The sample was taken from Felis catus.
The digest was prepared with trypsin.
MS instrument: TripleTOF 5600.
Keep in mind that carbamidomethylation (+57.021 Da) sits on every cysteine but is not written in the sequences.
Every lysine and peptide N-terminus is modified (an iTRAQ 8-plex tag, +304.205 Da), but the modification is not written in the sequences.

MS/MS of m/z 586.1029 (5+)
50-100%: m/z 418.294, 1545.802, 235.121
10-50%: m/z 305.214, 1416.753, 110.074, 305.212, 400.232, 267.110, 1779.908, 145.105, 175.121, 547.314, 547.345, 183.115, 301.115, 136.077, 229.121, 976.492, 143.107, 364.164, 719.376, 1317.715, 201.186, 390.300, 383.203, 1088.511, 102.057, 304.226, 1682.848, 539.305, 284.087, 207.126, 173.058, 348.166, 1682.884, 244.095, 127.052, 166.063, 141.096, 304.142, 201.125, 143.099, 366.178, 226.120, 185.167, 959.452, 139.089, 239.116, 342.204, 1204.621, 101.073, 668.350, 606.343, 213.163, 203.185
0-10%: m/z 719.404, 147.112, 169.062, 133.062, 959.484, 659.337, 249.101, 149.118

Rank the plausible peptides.
LEGDQVNSPHEVLVEYQERPQR
Posterior probability: 0.99
Alternative assignments: none close

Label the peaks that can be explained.
y1 (175.121) | y3 (400.232) | y7 (976.492) | y9 (1204.621) | y10 (1317.715) | y10²⁺ (659.337) | y11 (1416.753) | y12 (1545.802) | y13 (1682.848) | y14 (1779.908) | b1 (418.294) | b2 (547.345) | b4 (719.376) | y3-NH3 (383.203) | y4-NH3 (539.305) | y5-NH3 (668.350) | y7-NH3 (959.484) | y8-NH3 (1088.511) | a1 (390.300) | int PQ (226.120) | int HE (267.110) | int GDQ (301.115) | int HEV-H2O (348.166) | int HEV (366.178) | imm(H) (110.074) | imm(Y) (136.077) | intact tag (305.212)

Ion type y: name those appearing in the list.
y1, y3, y7, y9, y10, y11, y12, y13 and y14.

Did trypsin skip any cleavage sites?
There are none.